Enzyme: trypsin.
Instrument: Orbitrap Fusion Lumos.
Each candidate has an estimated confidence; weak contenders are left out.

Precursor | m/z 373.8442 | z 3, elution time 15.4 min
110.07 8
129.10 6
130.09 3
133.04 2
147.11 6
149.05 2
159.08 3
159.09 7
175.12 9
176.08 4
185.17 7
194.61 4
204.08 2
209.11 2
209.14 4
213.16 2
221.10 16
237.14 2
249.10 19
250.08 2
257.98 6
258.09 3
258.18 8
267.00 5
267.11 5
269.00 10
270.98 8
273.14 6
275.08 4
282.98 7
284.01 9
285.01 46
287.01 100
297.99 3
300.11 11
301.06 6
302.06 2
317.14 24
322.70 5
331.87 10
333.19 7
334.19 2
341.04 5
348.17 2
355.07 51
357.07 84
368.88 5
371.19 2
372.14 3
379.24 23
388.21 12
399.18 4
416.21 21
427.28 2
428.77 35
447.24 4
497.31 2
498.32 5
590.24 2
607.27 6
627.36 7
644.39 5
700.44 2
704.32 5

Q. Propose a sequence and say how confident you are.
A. C(cam)RVPC(cam)NWK - 0.99

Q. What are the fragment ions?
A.
- y1-18, 129.10
- y1-17, 130.09
- a1, 133.04
- y1, 147.11
- b2(2+), 159.08
- Imm-W, 159.09
- b2-17, 300.11
- b2, 317.14
- y2, 333.19
- a3, 388.21
- b3-17, 399.18
- b3, 416.21
- y3, 447.24
- y4-17, 590.24
- y4, 607.27
- y5, 704.32

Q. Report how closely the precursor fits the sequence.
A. The theoretical m/z is 373.8444, which gives an error of -0.5 ppm.

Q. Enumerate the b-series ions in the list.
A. b2 and b3.

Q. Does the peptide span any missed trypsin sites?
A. Number missed: 1, directly after R2.

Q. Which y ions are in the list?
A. y1, y2, y3, y4 and y5.